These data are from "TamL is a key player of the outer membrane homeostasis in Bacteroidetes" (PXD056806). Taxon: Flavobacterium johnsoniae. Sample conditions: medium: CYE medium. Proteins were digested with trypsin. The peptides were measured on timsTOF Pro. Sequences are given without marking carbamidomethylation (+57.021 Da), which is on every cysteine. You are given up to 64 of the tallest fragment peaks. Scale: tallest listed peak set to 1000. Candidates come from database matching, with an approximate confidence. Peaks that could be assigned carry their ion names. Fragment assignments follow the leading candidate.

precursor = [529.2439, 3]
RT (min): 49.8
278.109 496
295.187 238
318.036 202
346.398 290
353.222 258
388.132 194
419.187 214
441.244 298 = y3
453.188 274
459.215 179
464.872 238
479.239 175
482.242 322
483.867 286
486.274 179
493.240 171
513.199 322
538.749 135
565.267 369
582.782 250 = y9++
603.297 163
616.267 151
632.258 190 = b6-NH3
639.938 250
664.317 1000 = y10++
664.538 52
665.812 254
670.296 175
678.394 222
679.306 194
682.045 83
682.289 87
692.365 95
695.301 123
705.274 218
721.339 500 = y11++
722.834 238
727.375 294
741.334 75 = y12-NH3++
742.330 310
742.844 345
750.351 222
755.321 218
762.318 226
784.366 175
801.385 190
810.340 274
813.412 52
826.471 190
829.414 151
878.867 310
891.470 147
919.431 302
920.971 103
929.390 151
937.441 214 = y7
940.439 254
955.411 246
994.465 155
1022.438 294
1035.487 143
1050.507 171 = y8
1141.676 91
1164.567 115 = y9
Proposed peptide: SGNYNIHNNMFFK, high, 99%
PTMs: none
Monoisotopic mass: 1584.7143 Da
Share of listed intensity explained: 19%